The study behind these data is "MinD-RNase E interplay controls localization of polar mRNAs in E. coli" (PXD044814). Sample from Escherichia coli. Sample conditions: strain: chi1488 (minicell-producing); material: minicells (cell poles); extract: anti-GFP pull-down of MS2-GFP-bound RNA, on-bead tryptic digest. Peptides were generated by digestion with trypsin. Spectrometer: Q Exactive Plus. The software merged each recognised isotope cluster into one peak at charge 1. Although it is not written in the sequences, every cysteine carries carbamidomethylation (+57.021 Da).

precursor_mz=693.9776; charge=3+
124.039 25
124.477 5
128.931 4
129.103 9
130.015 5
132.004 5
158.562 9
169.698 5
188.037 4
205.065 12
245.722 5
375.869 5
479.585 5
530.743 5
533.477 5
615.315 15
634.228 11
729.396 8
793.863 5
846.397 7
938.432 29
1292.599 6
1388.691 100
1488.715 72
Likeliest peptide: GM[+15.9949]GESNPVTGNTCDNVKQR
Confidence: 60%
Matched peaks: 205.065 -> b2 | 938.432 -> y17^2 | 1292.599 -> y11 | 1488.715 -> y13